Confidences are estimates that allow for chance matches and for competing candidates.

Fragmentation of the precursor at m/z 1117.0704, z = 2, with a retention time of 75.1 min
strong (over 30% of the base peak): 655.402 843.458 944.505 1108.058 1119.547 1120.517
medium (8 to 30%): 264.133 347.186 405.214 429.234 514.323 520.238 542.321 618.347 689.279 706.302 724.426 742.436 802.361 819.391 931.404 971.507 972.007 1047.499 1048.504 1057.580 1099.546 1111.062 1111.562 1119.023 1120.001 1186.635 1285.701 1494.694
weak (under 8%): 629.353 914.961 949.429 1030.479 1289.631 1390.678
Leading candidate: QYLN[Deamidated]GELEVELTPQGTLAEK
Conf.: 99%
Not ruled out: -
Mods: deamidation on N4 | Calculated monoisotopic mass: 2232.1162 Da | Error: +4.5 ppm | Explained intensity: 58% | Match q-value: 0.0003 | Precursor neutral mass: 2232.126 Da
Peak labels:
m/z 264.133: a2
m/z 405.214: b3
m/z 520.238: b4
m/z 618.347: y6
m/z 689.279: b6-NH3
m/z 706.302: b6
m/z 802.361: b7-NH3
m/z 819.391: b7
m/z 843.458: y8
m/z 914.961: y17++
m/z 931.404: b8-NH3
m/z 944.505: y9
m/z 971.507: y18++
m/z 972.007: y18++ isotope
m/z 1030.479: b9-NH3
m/z 1047.499: b9
m/z 1048.504: b9 isotope
m/z 1057.580: y10
m/z 1108.058: p-H2O++
m/z 1186.635: y11
m/z 1285.701: y12
m/z 1289.631: b11
m/z 1390.678: b12

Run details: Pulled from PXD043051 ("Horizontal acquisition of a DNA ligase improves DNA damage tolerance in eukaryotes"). The biological material was derived from Adineta vaga. Cleavage enzyme: trypsin. Which instrument? timsTOF Pro.